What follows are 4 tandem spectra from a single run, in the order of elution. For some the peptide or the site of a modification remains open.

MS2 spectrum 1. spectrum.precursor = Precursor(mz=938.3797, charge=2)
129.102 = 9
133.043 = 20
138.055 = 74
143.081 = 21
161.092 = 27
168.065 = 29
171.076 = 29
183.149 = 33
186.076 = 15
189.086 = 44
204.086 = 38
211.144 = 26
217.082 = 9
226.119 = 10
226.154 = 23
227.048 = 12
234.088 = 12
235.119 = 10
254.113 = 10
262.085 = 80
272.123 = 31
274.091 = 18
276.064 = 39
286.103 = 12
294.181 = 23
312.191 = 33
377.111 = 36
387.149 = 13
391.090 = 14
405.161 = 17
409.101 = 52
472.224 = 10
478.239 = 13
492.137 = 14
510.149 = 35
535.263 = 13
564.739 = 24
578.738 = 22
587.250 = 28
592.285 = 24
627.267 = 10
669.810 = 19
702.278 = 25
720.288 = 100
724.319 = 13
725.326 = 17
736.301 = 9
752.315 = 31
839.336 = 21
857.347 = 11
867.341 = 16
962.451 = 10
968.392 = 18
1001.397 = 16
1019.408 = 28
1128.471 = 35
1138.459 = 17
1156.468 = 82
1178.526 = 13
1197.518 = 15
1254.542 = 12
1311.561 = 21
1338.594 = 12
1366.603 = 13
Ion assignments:
* 409.101 = y3
* 510.149 = y4
* 720.288 = y6
* 857.347 = y7
* 1197.518 = y10
* 1254.542 = y11
* 1311.561 = y12
* 736.301 = y13²⁺
* 189.086 = b2
* 405.161 = b4
* 1019.408 = b10
* 1156.468 = b11
* 578.738 = b11²⁺
* 627.267 = b12²⁺
* 1366.603 = b13
* 391.090 = y3-H2O
* 492.137 = y4-H2O
* 702.278 = y6-H2O
* 839.336 = y7-H2O
* 171.076 = b2-H2O
* 272.123 = b3-H2O
* 387.149 = b4-H2O
* 1001.397 = b10-H2O
* 1138.459 = b11-H2O
* 725.326 = b14-H2O²⁺
* 161.092 = a2
* 1128.471 = a11
* 183.149 = PL-CO internal
* 211.144 = PL internal
* 217.082 = TD internal
* 226.154 = PK internal
* 234.088 = TC[+57.0215]-CO internal
* 235.119 = HP internal
* 262.085 = TC[+57.0215] internal
* 276.064 = DC[+57.0215] internal
* 294.181 = PLT-H2O internal
* 312.191 = PLT internal
* 377.111 = TDC[+57.0215] internal
* 472.224 = PLTC[+57.0215] internal
* 478.239 = PKDH internal
* 587.250 = PLTC[+57.0215]D internal
* 133.043 = imm. C(cam)
Peptide: STTDC[+57.0215]GGPKDHPLTC[+57.0215]DD, very high, 99%
Modifications: carbamidomethylation on C5 and carbamidomethylation on C15; Monoisotopic mass: 1874.7411 Da

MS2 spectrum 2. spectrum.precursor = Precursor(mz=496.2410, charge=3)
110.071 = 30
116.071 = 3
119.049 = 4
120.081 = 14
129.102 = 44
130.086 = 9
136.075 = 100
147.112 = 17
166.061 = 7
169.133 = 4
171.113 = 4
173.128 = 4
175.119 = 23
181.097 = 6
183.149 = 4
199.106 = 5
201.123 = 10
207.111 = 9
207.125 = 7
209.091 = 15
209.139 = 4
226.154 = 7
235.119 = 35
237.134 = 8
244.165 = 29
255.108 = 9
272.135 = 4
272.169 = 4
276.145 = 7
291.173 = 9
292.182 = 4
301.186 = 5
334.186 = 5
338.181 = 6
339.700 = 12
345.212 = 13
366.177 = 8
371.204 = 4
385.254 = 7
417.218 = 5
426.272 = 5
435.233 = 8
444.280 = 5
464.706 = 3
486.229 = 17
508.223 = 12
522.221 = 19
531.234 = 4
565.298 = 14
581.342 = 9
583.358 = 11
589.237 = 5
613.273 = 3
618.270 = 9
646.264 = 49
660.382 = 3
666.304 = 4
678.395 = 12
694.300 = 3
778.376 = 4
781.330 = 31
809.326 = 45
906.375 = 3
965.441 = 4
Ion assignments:
* 147.112 = y1
* 244.165 = y2
* 345.212 = y3
* 444.280 = y4
* 581.342 = y5
* 291.173 = y5²⁺
* 678.395 = y6
* 339.700 = y6²⁺
* 272.135 = b2
* 371.204 = b3
* 486.229 = b4
* 589.237 = b5
* 646.264 = b6
* 809.326 = b7
* 906.375 = b8
* 522.221 = b9²⁺
* 129.102 = y1-H2O
* 130.086 = y1-NH3
* 226.154 = y2-H2O
* 426.272 = y4-H2O
* 660.382 = y6-H2O
* 255.108 = b2-NH3
* 613.273 = b11-H2O²⁺
* 781.330 = a7
* 171.113 = TP-CO internal
* 173.128 = VT-CO internal
* 181.097 = TP-H2O internal
* 199.106 = TP internal
* 201.123 = VT internal
* 207.125 = PH-CO internal
* 209.139 = HV-CO internal
* 235.119 = PH internal
* 237.134 = HV internal
* 334.186 = PHV internal
* 338.181 = HVT internal
* 435.233 = PHVT internal
* 110.071 = imm. H
* 136.075 = imm. Y
Peptide: DRVDCGYPHVTPK, very high, 99%
Modifications: none; Monoisotopic mass: 1485.7034 Da

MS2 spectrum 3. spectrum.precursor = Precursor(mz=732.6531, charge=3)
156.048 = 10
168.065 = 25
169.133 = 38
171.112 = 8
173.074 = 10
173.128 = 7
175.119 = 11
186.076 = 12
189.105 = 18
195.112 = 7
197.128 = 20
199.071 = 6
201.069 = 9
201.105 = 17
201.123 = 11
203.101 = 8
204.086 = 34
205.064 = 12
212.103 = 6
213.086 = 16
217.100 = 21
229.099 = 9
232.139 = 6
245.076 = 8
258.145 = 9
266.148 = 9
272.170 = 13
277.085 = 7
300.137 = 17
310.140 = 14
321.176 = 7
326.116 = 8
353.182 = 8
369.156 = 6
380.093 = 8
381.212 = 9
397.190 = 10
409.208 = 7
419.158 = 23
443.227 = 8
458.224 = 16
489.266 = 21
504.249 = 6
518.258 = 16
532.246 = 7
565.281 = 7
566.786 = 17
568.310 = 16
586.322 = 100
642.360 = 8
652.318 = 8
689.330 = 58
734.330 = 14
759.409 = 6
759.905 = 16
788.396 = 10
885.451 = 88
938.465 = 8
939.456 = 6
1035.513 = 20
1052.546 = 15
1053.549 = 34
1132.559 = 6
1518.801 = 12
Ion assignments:
* 321.176 = y3
* 489.266 = y5
* 586.322 = y6
* 689.330 = y7
* 788.396 = y8
* 885.451 = y9
* 443.227 = y9²⁺
* 217.100 = b2
* 419.158 = b4
* 532.246 = b5
* 568.310 = y6-H2O
* 189.105 = a2
* 504.249 = a5
* 266.148 = PPA internal
* 300.137 = PVC internal
* 353.182 = PPAS internal
* 369.156 = CPPA internal
* 380.093 = CEM[+15.9949] internal
* 397.190 = PVCP internal
* 565.281 = PVCPPA internal
Peptide: LCSDIDECEM[+15.9949]GVPVCPPASSK, high, 90%
Modifications: oxidation on M10; Monoisotopic mass: 2194.9255 Da

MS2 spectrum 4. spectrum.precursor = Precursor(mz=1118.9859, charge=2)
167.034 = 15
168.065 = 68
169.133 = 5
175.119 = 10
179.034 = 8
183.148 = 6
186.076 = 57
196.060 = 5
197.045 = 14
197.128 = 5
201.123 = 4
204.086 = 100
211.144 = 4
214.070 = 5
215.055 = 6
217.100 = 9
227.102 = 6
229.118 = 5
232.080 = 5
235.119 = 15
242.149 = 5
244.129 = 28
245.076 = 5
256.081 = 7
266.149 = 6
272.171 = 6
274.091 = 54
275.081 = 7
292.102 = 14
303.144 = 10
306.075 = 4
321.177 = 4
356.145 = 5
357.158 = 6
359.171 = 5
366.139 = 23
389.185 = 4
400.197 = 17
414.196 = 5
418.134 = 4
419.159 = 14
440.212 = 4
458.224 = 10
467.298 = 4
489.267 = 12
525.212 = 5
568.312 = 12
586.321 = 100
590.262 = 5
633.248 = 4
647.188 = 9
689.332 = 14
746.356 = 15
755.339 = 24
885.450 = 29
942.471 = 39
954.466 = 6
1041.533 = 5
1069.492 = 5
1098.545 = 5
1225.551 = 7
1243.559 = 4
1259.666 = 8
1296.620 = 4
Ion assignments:
* 303.144 = y2
* 400.197 = y3
* 755.339 = y6
* 954.466 = y8
* 1069.492 = y9
* 1296.620 = y11
* 647.188 = b5-H2O
Peptide: ETC[+57.0215]NC[+57.0215]LYNIDAKPEEPHF, moderate, 70%

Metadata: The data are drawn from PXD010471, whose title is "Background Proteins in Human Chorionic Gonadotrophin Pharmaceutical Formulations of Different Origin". This one is from Homo sapiens. The study surveys proteins other than human chorionic gonadotrophin in commercial hCG pharmaceutical formulations. Several batches of urine-derived products and one recombinant product were digested and analysed by shotgun proteomics to identify contaminating urinary proteins. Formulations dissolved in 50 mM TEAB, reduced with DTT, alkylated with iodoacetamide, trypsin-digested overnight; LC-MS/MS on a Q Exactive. The digestion used trypsin. Instrument and fragmentation method: Q Exactive, HCD.